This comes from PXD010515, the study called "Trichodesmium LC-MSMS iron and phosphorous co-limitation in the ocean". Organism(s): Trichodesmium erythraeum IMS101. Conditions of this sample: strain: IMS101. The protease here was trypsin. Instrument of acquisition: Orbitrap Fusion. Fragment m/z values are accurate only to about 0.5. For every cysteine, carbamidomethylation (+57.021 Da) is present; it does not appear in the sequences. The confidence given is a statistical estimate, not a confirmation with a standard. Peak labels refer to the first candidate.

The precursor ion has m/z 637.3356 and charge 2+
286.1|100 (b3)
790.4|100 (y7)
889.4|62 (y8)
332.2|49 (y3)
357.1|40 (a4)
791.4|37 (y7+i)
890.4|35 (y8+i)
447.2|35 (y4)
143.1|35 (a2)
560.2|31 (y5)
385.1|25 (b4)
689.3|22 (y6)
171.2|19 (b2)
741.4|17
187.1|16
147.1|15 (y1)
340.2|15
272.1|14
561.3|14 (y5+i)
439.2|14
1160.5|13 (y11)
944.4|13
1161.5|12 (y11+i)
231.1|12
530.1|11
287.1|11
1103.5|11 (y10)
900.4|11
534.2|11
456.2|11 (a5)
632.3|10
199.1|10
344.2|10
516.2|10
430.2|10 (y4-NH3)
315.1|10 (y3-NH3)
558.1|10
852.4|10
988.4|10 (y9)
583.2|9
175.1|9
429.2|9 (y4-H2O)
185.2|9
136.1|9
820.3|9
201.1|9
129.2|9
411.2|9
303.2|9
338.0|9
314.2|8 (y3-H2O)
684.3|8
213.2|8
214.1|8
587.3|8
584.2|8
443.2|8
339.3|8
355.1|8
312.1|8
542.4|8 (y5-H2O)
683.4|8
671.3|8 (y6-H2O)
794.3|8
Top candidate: LGDVVTEIDGQK - very strong
Elemental formula: C54H92N14O21
Calculated monoisotopic mass: 1272.6561 Da
Matched intensity: 66%
Bonds covered: 10 of 11
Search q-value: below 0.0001
Source protein: Peptidase S1 and S6, chymotrypsin/Hap (Tery_4416, Q10WH0)
Residues the ladder does not order: G10-Q11